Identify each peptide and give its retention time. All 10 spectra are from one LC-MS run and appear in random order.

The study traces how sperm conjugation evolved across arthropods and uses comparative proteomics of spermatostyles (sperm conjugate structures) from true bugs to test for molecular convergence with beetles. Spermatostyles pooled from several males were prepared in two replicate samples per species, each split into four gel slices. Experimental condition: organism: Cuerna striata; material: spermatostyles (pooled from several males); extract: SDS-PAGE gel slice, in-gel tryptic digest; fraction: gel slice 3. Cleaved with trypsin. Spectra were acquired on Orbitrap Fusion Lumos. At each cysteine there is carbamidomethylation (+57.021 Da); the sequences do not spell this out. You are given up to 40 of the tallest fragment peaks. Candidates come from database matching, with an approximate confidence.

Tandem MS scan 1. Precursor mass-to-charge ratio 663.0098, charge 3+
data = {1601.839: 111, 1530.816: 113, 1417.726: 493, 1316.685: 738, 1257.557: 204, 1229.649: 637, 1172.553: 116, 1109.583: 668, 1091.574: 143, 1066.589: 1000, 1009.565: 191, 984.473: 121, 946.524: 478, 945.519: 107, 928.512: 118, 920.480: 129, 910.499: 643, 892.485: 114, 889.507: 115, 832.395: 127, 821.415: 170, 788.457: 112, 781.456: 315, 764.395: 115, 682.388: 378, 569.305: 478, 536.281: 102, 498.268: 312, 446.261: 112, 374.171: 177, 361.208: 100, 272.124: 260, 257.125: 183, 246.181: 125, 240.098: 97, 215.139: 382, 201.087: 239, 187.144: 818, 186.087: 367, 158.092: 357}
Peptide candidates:
1. NAAEALTSYGVEVIAHDVK | 0.99
Matched peaks: y2 (246.181), y3 (361.208), y4 (498.268), y5 (569.305), y6 (682.388), y7 (781.456), y8 (910.499), y9 (1009.565), y10 (1066.589), y11 (1229.649), y12 (1316.685), y13 (1417.726), y14 (1530.816), y15 (1601.839), b2 (186.087), b3 (257.125), y8-H2O (892.485), b3-NH3 (240.098), a2 (158.092), int(LT-CO) (187.144), int(AE) (201.087), int(LT) (215.139), int(AAE) (272.124)
Recorded at 94.7 min

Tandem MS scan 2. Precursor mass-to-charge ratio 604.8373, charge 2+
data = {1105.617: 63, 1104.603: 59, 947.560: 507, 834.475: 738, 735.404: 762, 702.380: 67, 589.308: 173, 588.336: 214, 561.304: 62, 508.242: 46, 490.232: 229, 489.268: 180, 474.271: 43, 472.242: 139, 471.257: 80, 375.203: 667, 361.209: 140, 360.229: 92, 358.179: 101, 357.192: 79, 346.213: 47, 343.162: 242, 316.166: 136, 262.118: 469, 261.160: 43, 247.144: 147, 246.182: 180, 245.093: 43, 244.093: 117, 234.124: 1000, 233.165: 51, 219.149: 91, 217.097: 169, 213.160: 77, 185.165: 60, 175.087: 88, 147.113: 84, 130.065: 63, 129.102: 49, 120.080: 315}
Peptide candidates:
1. NFLVFVQDVK | 0.99
Matched peaks: y1 (147.113), y2 (246.182), y3 (361.209), y4 (489.268), y5 (588.336), y6 (735.404), y7 (834.475), y8 (947.560), b2 (262.118), b3 (375.203), b4 (474.271), y1-H2O (129.102), y4-H2O (471.257), y4-NH3 (472.242), b2-NH3 (245.093), b3-H2O (357.192), b3-NH3 (358.179), a2 (234.124), int(LV-CO) (185.165), int(LV) (213.160), int(VF-CO) (219.149), int(FL-CO) (233.165), int(QD) (244.093), int(VF) (247.144), int(FL) (261.160), int(VQD) (343.162), int(VFV) (346.213), int(FLV) (360.229), int(FVQD) (490.232), imm(F) (120.080)
Recorded at 92.4 min

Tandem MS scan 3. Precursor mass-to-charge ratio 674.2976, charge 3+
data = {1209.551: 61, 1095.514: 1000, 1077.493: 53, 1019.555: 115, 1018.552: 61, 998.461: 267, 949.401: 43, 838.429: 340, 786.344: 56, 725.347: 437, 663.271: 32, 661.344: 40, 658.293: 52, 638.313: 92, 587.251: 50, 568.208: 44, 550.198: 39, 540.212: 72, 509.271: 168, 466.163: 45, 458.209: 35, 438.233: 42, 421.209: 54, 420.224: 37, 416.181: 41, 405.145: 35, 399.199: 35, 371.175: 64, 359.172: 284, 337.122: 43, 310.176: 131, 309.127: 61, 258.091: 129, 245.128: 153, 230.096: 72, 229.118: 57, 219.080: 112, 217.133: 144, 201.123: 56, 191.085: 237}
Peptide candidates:
1. SMEGYPFNPCLSEAQYK | 0.99
Matched peaks: y2 (310.176), y3 (438.233), y4 (509.271), y5 (638.313), y6 (725.347), y7 (838.429), y8 (998.461), y9 (1095.514), y10 (1209.551), b2 (219.080), b4 (405.145), b5 (568.208), y3-H2O (420.224), y3-NH3 (421.209), b5-H2O (550.198), a2 (191.085), a5 (540.212), int(LS) (201.123), int(PF-CO) (217.133), int(PC-CO) (230.096), int(PF) (245.128), int(PC) (258.091), int(PFN) (359.172), int(PCL) (371.175), int(SEAQ) (416.181), int(PCLS) (458.209), int(PCLSE) (587.251)
Recorded at 80.5 min

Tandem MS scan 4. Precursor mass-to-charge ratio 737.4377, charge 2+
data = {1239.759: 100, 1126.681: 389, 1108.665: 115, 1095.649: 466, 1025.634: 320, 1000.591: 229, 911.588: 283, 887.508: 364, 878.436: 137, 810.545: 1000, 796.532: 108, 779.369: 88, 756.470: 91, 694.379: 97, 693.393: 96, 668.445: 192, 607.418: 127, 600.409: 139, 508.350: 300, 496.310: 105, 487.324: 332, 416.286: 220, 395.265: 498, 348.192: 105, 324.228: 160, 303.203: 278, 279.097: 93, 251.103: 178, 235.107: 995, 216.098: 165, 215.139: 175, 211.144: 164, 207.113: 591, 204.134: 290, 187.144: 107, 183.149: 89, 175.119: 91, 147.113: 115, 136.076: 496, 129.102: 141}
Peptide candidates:
1. YALTNTPLIAIVGK | 0.99
Matched peaks: y1 (147.113), y2 (204.134), y3 (303.203), y4 (416.286), y5 (487.324), y6 (600.409), y8 (810.545), y9 (911.588), y10 (1025.634), y11 (1126.681), y12 (1239.759), b2 (235.107), b3 (348.192), y1-H2O (129.102), y11-H2O (1108.665), a2 (207.113), int(PL-CO) (183.149), int(LT-CO) (187.144), int(PL) (211.144), int(LT) (215.139), int(TN) (216.098), int(PLI) (324.228), int(PLIA) (395.265), int(PLIAI) (508.350), int(PLIAIV) (607.418), imm(Y) (136.076)
Recorded at 95.0 min

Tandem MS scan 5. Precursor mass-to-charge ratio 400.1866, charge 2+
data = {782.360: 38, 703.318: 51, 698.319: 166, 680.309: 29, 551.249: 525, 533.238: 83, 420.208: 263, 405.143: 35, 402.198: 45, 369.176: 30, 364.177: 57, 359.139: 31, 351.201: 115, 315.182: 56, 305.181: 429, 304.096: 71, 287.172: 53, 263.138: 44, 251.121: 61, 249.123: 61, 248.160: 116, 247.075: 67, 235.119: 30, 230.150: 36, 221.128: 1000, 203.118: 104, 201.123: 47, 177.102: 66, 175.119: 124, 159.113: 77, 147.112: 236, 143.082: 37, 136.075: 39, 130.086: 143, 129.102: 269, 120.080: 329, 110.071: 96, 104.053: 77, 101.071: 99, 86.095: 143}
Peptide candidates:
1. TFMDGTK | 0.99
Matched peaks: y1 (147.112), y2 (248.160), y3 (305.181), y4 (420.208), y5 (551.249), y6 (698.319), b2 (249.123), y1-H2O (129.102), y1-NH3 (130.086), y2-H2O (230.150), y3-H2O (287.172), y4-H2O (402.198), y5-H2O (533.238), y6-H2O (680.309), a2 (221.128), int(MD) (247.075), int(MDG) (304.096), int(MDGT) (405.143), imm(M) (104.053), imm(F) (120.080)
Recorded at 39.5 min

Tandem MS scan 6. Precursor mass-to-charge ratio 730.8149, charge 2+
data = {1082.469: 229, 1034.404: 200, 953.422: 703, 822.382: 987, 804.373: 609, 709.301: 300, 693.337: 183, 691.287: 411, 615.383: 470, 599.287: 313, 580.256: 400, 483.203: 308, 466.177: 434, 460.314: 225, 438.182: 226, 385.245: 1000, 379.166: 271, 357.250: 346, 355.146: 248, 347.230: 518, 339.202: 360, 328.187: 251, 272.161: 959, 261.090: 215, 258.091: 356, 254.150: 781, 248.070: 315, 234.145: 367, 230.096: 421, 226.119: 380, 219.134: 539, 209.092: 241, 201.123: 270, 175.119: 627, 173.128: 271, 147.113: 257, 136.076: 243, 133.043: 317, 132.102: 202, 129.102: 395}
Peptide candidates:
1. EPPCPQLMECSI | 0.99
Matched peaks: y1 (132.102), y2 (219.134), y3 (379.166), b6 (709.301), b7 (822.382), b8 (953.422), b9 (1082.469), y2-H2O (201.123), b2-H2O (209.092), b4-H2O (466.177), b6-H2O (691.287), b7-H2O (804.373), int(PQL) (339.202), int(PPC) (355.146), int(PCPQ) (483.203), int(PPCPQ) (580.256), int(PQLME) (599.287), int(PPCPQL) (693.337), imm(C(cam)) (133.043)
Recorded at 86.2 min

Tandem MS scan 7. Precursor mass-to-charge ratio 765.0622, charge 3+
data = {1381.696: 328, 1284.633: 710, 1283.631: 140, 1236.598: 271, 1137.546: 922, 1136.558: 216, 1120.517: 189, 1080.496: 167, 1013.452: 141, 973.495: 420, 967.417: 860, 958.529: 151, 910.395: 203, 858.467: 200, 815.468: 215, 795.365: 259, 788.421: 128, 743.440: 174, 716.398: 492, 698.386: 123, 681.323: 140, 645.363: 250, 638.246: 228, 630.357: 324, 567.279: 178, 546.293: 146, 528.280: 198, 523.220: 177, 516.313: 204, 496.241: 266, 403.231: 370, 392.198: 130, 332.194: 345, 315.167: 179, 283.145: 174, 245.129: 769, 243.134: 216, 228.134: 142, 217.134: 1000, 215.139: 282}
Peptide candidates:
1. LEPTFSLVAVVGLGDNNAGYEK | 0.99
Matched peaks: y4 (496.241), y5 (567.279), y6 (681.323), y7 (795.365), y8 (910.395), y9 (967.417), y10 (1080.496), y12 (1236.598), b2 (243.134), b7 (788.421), b9 (958.529), a2 (215.139), int(GLG) (228.134), int(PTFSL) (546.293), int(PTFSLV) (645.363)
Recorded at 110.9 min

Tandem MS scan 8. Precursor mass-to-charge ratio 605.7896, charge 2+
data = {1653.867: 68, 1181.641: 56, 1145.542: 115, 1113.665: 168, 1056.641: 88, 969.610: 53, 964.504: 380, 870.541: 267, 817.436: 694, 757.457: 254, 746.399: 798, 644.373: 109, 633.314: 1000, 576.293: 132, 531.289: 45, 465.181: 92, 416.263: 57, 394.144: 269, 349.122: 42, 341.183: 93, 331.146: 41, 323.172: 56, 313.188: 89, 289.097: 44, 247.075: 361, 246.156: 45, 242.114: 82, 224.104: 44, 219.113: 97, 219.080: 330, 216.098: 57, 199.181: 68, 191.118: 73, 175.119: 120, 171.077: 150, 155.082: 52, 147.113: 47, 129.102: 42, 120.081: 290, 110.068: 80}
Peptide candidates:
1. DMFALGCAVAR | 0.99
Matched peaks: y1 (175.119), y2 (246.156), y4 (416.263), y5 (576.293), y6 (633.314), y7 (746.399), y8 (817.436), y9 (964.504), b2 (247.075), b3 (394.144), b4 (465.181), a2 (219.080), int(FA-CO) (191.118), int(FA) (219.113), int(GCA) (289.097), int(LGC) (331.146), imm(F) (120.081)
Recorded at 83.4 min

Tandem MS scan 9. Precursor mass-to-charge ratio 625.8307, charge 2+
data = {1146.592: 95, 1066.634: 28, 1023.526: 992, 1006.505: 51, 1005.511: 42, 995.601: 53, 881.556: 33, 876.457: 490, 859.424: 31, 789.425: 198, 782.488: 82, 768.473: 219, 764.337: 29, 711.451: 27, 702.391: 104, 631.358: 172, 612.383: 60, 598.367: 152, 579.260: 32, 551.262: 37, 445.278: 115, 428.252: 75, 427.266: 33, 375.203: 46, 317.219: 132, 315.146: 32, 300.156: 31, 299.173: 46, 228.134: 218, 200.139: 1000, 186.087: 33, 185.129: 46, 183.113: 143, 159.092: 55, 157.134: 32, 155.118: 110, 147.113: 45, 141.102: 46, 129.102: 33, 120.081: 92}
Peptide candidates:
1. NIFSSAWQGLK | 0.99
Matched peaks: y1 (147.113), y3 (317.219), y4 (445.278), y5 (631.358), y6 (702.391), y7 (789.425), y8 (876.457), y9 (1023.526), b2 (228.134), b3 (375.203), y1-H2O (129.102), y4-H2O (427.266), y4-NH3 (428.252), y8-NH3 (859.424), y9-H2O (1005.511), y9-NH3 (1006.505), a2 (200.139), int(QG) (186.087), int(QGL) (299.173), int(WQ) (315.146), imm(F) (120.081), imm(W) (159.092)
Recorded at 88.2 min

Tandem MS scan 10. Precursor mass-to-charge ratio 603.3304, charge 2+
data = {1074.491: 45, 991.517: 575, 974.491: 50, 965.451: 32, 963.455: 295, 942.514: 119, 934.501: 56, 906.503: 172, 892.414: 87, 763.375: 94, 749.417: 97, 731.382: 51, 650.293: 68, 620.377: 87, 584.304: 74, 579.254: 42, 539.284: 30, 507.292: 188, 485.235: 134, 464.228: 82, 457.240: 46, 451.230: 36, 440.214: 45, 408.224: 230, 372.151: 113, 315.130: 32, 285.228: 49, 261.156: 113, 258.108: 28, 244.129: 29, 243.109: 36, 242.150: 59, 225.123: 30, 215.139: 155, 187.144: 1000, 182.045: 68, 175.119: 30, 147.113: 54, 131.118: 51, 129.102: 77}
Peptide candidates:
1. TLGGQEIVFNK | 0.99
Matched peaks: y1 (147.113), y2 (261.156), y3 (408.224), y4 (507.292), y5 (620.377), y6 (749.417), y8 (934.501), y9 (991.517), b2 (215.139), b5 (457.240), y1-H2O (129.102), y2-NH3 (244.129), y9-NH3 (974.491), b5-NH3 (440.214), a2 (187.144), int(GGQ) (243.109), int(QE) (258.108), int(GQE) (315.130), int(GGQE) (372.151)
Likely also present: LQAELADMTGR, 2+, precursor 602.80. Ions: y1 (175.119), b2 (242.150), y4 (464.228), y5 (579.254), y6 (650.293), y7 (763.375), y8 (892.414), y9 (963.455)
Recorded at 63.2 min